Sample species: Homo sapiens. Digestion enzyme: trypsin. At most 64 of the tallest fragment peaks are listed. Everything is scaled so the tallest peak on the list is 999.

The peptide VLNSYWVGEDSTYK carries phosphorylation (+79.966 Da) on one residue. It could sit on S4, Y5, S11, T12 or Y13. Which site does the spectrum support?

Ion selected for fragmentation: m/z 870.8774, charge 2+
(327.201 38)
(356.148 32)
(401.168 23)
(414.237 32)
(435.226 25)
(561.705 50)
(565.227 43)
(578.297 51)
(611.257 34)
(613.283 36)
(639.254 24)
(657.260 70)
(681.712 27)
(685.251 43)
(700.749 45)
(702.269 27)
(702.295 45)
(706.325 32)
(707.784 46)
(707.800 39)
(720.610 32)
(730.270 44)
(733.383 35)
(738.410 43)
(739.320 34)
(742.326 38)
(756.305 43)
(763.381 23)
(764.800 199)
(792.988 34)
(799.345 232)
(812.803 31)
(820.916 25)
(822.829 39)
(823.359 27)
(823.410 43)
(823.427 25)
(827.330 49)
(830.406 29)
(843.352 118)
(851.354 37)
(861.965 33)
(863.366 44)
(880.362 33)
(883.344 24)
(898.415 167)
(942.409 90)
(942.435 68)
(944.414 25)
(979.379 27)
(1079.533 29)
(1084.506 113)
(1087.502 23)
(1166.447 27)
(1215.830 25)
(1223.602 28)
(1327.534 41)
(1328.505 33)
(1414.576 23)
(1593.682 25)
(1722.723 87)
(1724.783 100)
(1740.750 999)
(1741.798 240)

Y5 bears the modification, and the peptide is VLNSY(+79.97)WVGEDSTYK. Evidence: b4 at 414.237 and y10 at 1327.534. Fits Y5. Does not fit S4. Checked against y7 at 799.345, b6 at 843.352 and y8 at 898.415: Y5 fits, no fit for S11. Y5 fits y7 at 799.345, b6 at 843.352 and y8 at 898.415; the alternative, T12, fails to.

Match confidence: confident, 99%
Ions assigned:
m/z 613.283: y5
m/z 742.326: y6
m/z 799.345: y7
m/z 898.415: y8
m/z 1084.506: y9
m/z 1327.534: y10
m/z 1414.576: y11
m/z 707.784: y11²⁺
m/z 764.800: y12²⁺
m/z 327.201: b3
m/z 414.237: b4
m/z 657.260: b5
m/z 843.352: b6
m/z 942.409: b7
m/z 639.254: b5-H2O
m/z 1740.750: precursor
m/z 401.168: internal VGED